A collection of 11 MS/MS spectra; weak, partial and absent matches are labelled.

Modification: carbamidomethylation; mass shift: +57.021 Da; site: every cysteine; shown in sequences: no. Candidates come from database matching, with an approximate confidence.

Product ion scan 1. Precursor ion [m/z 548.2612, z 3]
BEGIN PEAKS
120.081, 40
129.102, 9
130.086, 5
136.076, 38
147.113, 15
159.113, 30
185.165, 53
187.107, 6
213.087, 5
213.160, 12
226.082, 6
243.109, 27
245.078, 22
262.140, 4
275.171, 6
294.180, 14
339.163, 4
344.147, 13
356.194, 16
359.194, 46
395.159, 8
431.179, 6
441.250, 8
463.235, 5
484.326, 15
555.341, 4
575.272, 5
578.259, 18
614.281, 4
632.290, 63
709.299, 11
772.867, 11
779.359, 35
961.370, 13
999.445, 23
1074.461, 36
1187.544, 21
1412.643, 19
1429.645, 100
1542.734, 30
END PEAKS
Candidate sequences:
1. SVDEVLGYFGTDPDK as its M+1 isotope (prob. 99%)
PTMs: none | Intensity explained: 42% | Bonds covered: 9 of 14 | Neutral mass: 1641.762 Da (M+1 peak) | Order not shown by the fragments: S1-V2, D3-E4, V5-L6, G7-Y8, T11-D12
Assignments:
* 120.081 = F immonium
* 129.102 = y1-18
* 130.086 = y1-17
* 136.076 = Y immonium
* 147.113 = y1
* 159.113 = a2
* 187.107 = b2
* 262.140 = y2
* 344.147 = VDE internal
* 359.194 = y3
* 431.179 = b4
* 575.272 = y5
* 614.281 = y6-18
* 632.290 = y6
* 779.359 = y7
* 999.445 = y9

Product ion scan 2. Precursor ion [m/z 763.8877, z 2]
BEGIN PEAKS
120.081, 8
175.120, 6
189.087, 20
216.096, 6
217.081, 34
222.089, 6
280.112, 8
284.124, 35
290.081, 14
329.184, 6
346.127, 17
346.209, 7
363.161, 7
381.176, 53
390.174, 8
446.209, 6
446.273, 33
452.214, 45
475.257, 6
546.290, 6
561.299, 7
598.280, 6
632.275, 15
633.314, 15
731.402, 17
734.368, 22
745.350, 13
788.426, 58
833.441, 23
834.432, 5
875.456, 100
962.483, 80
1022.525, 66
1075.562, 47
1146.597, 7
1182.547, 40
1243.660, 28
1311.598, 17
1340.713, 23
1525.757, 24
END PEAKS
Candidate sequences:
1. [+27.9949]-TGPPAIEVTSAEQAK (prob. 90%)
PTMs: formylation on the N-terminus | Intensity explained: 46% | Bonds covered: 11 of 14 | Species: Trichoplusia ni | Neutral mass: 1525.761 Da | Order not shown by the fragments: T1-G2, Q13-K15
Assignments:
* 189.087 = TS internal
* 284.124 = b3
* 329.184 = y3-17
* 346.209 = y3
* 363.161 = b4-18
* 381.176 = b4
* 452.214 = b5
* 475.257 = y4
* 546.290 = y5
* 633.314 = y6
* 734.368 = y7
* 833.441 = y8
* 962.483 = y9
* 1075.562 = y10
* 1146.597 = y11
* 1243.660 = y12
* 1340.713 = y13

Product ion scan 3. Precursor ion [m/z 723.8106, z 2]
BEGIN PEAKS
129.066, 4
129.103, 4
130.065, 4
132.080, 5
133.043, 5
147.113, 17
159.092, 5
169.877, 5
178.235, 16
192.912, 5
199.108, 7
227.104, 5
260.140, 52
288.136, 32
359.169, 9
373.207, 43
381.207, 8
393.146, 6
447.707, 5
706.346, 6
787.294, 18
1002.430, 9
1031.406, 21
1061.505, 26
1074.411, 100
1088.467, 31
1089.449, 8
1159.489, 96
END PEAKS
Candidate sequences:
1. TWAAETNYDPEK and a sodium ion in place of a proton (+21.982 Da), position not fixed by the fragments (prob. 40%)
Neutral mass: 1445.607 Da
Assignments:
* 129.103 = y1-18
* 147.113 = y1
* 159.092 = W immonium
* 199.108 = PE-28 internal
* 227.104 = PE internal
* 260.140 = a2
* 288.136 = b2
* 359.169 = b3
* 373.207 = y3
* 1074.411 = b9
* 1088.467 = y9
* 1159.489 = y10

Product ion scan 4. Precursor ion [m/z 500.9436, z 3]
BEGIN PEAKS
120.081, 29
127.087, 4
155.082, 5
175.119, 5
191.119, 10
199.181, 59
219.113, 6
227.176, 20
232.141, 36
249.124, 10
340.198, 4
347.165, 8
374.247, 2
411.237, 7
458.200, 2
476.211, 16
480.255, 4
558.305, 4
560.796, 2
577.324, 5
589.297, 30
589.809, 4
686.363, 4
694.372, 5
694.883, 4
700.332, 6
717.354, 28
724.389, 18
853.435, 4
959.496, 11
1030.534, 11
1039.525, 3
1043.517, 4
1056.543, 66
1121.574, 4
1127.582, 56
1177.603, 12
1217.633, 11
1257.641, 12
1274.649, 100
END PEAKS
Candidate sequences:
1. LLFAEKPKDVYR + a sodium ion in place of a proton (+21.982 Da) (site open) (prob. 90%)
Species: Trichoplusia ni | Neutral mass: 1499.809 Da
Assignments:
* 120.081 = F immonium
* 175.119 = y1
* 191.119 = FA-28 internal
* 199.181 = a2
* 219.113 = FA internal
* 227.176 = b2
* 374.247 = b3
* 694.372 = y11^2
* 1039.525 = y8-17
* 1056.543 = y8
* 1127.582 = y9
* 1274.649 = y10

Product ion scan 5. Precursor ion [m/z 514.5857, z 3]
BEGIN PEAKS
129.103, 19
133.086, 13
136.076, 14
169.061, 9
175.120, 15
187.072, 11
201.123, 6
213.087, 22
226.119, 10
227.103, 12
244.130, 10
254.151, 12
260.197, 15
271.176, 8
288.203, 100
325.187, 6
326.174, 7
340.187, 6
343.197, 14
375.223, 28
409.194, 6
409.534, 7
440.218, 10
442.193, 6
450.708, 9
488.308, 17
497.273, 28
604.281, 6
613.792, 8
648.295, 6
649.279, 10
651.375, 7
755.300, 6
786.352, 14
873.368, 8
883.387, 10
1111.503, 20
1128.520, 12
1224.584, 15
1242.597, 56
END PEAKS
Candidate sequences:
1. EGLPDLNQYLDKL and an aluminium ion in place of three protons (+23.958 Da), position not fixed by the fragments (prob. 90%)
Neutral mass: 1540.735 Da
Assignments:
* 136.076 = Y immonium
* 169.061 = b2-18
* 187.072 = b2
* 260.197 = y2
* 375.223 = y3
* 488.308 = y4
* 649.279 = b6
* 651.375 = y5
* 755.300 = PD[+23.9581]LNQY internal
* 873.368 = b8-18
* 1128.520 = y9-17
* 1224.584 = y10-18
* 1242.597 = y10

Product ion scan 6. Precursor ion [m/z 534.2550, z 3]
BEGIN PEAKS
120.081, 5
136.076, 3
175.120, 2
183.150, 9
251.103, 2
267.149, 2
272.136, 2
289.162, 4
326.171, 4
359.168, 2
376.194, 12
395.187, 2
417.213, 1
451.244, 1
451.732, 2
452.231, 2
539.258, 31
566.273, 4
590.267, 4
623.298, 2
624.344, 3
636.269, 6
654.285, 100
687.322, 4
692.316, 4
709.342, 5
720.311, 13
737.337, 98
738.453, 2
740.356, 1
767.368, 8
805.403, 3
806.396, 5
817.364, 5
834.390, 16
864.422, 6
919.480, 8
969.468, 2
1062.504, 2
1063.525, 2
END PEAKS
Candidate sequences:
1. FFRN[+0.9840]GNPIDYSGGR (prob. 90%)
PTMs: deamidation on N4 | Intensity explained: 87% | Bonds covered: 10 of 13 | Species: Trichoplusia ni | Neutral mass: 1599.743 Da | Order not shown by the fragments: F1-R3
Assignments:
* 120.081 = F immonium
* 136.076 = Y immonium
* 175.120 = y1
* 251.103 = YS internal
* 267.149 = a2
* 272.136 = y3-17
* 289.162 = y3
* 326.171 = PID internal
* 359.168 = y4-17
* 376.194 = y4
* 451.244 = b3
* 539.258 = y5
* 566.273 = b4
* 623.298 = b5
* 636.269 = y6-18
* 654.285 = y6
* 709.342 = a6
* 720.311 = b6-17
* 737.337 = b6
* 767.368 = y7
* 806.396 = a7
* 817.364 = b7-17
* 834.390 = b7
* 864.422 = y8
* 1062.504 = b9

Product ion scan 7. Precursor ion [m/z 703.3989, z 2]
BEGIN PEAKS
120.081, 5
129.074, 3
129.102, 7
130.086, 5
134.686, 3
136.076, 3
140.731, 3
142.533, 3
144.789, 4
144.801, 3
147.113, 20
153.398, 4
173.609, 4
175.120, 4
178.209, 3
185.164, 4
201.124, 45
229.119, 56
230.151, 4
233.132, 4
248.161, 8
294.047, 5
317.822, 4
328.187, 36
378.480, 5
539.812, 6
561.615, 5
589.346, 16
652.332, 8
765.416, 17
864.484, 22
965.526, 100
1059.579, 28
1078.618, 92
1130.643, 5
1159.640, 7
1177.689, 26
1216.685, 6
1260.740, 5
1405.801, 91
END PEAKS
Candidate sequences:
1. DIVITVLPGEVTK, carrying a sodium ion in place of a proton (+21.982 Da) at an undetermined site (prob. 90%)
Neutral mass: 1404.783 Da
Assignments:
* 129.102 = y1-18
* 130.086 = y1-17
* 147.113 = y1
* 201.124 = a2
* 229.119 = b2
* 230.151 = y2-18
* 248.161 = y2
* 328.187 = b3
* 539.812 = y10^2
* 589.346 = y11^2
* 652.332 = y6
* 765.416 = y7
* 864.484 = y8
* 965.526 = y9
* 1059.579 = b10
* 1078.618 = y10
* 1177.689 = y11
* 1405.801 = prec

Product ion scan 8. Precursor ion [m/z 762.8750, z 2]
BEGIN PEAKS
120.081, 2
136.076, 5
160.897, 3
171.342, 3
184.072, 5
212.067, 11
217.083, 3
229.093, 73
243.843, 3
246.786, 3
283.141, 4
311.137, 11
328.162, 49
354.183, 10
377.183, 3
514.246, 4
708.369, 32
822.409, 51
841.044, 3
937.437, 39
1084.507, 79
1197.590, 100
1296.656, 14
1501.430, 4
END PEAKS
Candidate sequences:
1. NNVLFDNP[+15.9949]GTVYR (prob. 55%)
Neutral mass: 1523.735 Da
Assignments:
* 120.081 = F immonium
* 136.076 = Y immonium
* 212.067 = b2-17
* 229.093 = b2
* 311.137 = b3-17
* 328.162 = b3
* 708.369 = y6
* 822.409 = y7
* 937.437 = y8
* 1084.507 = y9
* 1197.590 = y10
* 1296.656 = y11

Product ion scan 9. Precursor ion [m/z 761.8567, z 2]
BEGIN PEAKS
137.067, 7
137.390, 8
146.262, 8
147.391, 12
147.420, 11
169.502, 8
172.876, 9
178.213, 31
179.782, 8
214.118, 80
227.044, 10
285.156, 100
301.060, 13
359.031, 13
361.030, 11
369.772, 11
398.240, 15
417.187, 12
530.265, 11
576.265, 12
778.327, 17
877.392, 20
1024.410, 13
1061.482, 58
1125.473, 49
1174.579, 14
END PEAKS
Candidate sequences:
1. [+43.0058]-GLAITM[+15.9949]VSDENDAK (prob. 85%)
PTMs: carbamylation on the N-terminus and oxidation on M6 | Intensity explained: 63% | Bonds covered: 6 of 13 | Species: Spodoptera frugiperda | Neutral mass: 1521.699 Da | Order not shown by the fragments: G1-L2, T5-M6, S8-D9, E10-K14
Assignments:
* 214.118 = b2
* 285.156 = b3
* 398.240 = b4
* 576.265 = y5
* 778.327 = y7
* 877.392 = y8
* 1061.482 = y10-64
* 1125.473 = y10

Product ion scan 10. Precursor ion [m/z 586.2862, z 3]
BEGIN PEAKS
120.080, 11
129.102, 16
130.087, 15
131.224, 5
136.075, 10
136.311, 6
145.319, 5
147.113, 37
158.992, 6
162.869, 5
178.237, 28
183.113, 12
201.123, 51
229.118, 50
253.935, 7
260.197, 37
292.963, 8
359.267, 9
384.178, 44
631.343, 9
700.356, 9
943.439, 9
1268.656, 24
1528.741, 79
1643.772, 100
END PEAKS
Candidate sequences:
1. LDEMAAEMADSIVVLK, carrying a sodium ion in place of a proton (+21.982 Da) at an undetermined site (prob. 40%)
Neutral mass: 1755.837 Da
Assignments:
* 129.102 = y1-18
* 130.087 = y1-17
* 147.113 = y1
* 201.123 = a2
* 229.118 = b2
* 260.197 = y2
* 359.267 = y3
* 700.356 = y13^2
* 1268.656 = y12
* 1528.741 = y14
* 1643.772 = y15

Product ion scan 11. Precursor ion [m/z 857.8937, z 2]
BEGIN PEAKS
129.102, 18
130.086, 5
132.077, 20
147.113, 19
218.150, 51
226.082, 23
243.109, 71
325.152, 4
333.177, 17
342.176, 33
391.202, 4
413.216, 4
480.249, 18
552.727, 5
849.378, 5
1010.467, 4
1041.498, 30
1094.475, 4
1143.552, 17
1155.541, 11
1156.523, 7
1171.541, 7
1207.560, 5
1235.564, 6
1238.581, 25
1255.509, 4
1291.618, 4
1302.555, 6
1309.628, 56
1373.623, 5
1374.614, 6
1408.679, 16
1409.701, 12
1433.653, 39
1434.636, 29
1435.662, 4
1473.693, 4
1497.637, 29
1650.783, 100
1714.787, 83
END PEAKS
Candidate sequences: no reliable match
Neutral mass: 1713.773 Da

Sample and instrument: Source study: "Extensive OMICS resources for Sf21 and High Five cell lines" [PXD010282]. The study's record names Spodoptera frugiperda and Trichoplusia ni. Peptides were produced with trypsin as the protease. Where isotope peaks gave a fragment's charge, it was converted to its singly charged m/z.